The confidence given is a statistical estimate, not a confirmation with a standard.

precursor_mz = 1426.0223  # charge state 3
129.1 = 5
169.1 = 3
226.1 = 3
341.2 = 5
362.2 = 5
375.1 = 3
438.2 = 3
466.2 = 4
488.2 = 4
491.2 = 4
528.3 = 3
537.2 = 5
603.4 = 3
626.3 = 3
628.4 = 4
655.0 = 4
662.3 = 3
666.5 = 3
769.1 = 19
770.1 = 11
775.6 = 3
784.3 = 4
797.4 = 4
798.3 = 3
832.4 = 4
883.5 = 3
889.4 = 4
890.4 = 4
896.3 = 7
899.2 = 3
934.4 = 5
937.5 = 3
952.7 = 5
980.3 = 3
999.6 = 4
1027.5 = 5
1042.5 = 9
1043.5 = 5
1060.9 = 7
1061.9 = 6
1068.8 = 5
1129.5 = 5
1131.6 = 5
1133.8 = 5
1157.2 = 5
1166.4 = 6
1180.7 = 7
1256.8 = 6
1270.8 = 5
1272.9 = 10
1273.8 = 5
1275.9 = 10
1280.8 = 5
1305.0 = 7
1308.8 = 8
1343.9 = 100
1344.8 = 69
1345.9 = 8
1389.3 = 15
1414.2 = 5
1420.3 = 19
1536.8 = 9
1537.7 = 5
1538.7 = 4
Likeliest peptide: EGAAHAFAQYNLDQFTPVKIEGYEDQ(+0.98)VLITEHGDLGNGK
Confidence: very low
Other candidates: EGAAHAFAQYNLDQFTPVKIEGYEDQVLITEHGDLGNGK at M+1 (very low); EGAAHAFAQYN(+0.98)LDQFTPVKIEGYEDQVLITEHGDLGNGK (very low); EGAAHAFAQYNLDQ(+0.98)FTPVKIEGYEDQVLITEHGDLGNGK (very low)
Fragment assignments for the first candidate: y4 (375.1), y5 (488.2), y6 (603.4), y8 (797.4), y10 (1027.5), y23(2+) (1256.8), b5 (466.2), b6 (537.2), b9 (883.5), b23(2+) (1275.9), y1-18 (129.1), b2-18 (169.1), b25-18(2+) (1389.3), precursor-18(3+) (1420.3)

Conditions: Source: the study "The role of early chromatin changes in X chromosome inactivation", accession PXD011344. In terms of species, the sample is from Mus musculus. Sample details: strain: TX1072 female embryonic stem cell line or derived clone; material: embryonic stem cell nuclear extract; extract: anti-FLAG immunoprecipitation, on-bead digest. Digest: trypsin. MS/MS on Orbitrap Fusion, fragmentation by HCD. The fragment scans are low resolution (about ±0.5 m/z).